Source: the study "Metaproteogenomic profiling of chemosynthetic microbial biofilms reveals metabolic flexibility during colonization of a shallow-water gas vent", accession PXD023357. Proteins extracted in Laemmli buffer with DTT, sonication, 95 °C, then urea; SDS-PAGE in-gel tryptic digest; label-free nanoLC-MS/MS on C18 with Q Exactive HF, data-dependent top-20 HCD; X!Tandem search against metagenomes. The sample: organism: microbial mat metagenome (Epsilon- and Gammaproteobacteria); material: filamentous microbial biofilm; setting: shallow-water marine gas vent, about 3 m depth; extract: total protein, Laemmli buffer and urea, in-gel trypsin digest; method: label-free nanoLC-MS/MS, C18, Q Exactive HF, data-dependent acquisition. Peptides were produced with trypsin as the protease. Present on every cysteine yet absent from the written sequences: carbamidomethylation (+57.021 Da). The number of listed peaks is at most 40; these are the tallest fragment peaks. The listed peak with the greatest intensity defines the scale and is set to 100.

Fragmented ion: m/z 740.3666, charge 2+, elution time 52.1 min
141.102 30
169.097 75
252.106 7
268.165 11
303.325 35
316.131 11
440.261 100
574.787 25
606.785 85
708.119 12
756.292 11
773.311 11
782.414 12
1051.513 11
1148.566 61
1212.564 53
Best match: APVPAM(+15.99)DNEVPPAR - highly likely, 90%
Modifications: oxidation on M6
Molecular formula: C63H102N18O21S
Precursor error: -0.1 ppm
Matched intensity: 86%
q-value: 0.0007
Residues whose order the peaks leave open: A1-P2, P4-D7, N8-V10, P11-R14
Fragment annotation:
m/z 440.261: y4
m/z 782.414: y7
m/z 1212.564: y11
m/z 606.785: y11++
m/z 169.097: b2
m/z 268.165: b3
m/z 1051.513: y10-CH4SO
m/z 1148.566: y11-CH4SO
m/z 574.787: y11-CH4SO++
m/z 141.102: a2
m/z 316.131: int PAM(+15.99)